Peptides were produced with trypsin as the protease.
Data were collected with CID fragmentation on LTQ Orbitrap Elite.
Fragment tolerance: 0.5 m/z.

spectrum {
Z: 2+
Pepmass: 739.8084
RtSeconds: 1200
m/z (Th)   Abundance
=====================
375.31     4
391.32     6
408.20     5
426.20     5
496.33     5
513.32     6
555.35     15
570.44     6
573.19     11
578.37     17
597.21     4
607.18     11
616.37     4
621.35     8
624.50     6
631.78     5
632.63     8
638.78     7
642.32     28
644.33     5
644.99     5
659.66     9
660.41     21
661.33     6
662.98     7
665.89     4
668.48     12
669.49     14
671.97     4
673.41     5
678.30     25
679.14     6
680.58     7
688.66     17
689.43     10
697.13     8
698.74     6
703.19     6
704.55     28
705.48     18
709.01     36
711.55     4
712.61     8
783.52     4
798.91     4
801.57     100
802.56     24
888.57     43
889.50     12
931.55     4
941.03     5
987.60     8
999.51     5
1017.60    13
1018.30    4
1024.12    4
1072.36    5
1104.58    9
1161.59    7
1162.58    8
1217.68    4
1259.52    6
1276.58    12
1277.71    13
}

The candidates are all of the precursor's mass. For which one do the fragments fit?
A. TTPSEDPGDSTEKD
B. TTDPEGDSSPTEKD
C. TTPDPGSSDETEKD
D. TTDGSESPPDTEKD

D fits best. Matching the b and y ions to the spectrum gives 7 for A, 8 for B, 8 for C and 16 for D.

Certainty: firm
Interpreted peaks: 391.32 = y3 | 607.18 = y5 | 704.55 = y6 | 801.57 = y7 | 888.57 = y8 | 1017.60 = y9 | 1104.58 = y10 | 1161.59 = y11 | 1276.58 = y12 | 375.31 = b4 | 678.30 = b7 | 987.60 = b10 | 1217.68 = b12 | 783.52 = y7-H2O | 999.51 = y9-H2O | 660.41 = b7-H2O | 661.33 = b7-H2O 13C | 679.14 = b7 13C | 802.56 = y7 13C | 889.50 = y8 13C